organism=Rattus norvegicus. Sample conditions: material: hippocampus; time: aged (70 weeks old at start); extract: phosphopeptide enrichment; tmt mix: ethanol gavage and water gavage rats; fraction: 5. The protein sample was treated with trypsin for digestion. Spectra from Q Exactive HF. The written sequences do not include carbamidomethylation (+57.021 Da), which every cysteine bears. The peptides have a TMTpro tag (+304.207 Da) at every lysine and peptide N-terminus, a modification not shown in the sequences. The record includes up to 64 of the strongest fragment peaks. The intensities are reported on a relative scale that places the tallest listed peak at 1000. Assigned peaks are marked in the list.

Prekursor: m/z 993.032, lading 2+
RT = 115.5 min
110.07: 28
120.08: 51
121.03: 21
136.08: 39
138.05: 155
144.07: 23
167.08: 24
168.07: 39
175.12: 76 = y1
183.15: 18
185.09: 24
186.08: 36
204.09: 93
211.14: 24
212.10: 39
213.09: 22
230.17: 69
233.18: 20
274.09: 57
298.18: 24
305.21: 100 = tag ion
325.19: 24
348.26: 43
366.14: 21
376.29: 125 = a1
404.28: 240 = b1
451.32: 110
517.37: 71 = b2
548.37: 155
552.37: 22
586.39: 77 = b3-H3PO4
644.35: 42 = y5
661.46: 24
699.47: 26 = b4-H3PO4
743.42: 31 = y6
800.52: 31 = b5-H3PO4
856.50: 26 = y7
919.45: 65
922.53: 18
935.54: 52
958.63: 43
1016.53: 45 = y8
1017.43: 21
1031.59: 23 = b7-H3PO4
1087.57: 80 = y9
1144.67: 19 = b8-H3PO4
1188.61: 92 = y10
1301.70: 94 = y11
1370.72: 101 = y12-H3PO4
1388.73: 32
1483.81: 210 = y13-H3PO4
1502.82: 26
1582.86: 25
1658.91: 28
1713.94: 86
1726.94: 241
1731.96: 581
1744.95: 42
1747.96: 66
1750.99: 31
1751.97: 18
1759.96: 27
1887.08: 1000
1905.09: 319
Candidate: VIS[Phospho]LTACLVNQNLR [very high]
Elemental formula: C76[13C]7H147N22[15N]2O27PS
Cleavages seen: 10 of 13
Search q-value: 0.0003
Neutral mass: 1984.049 Da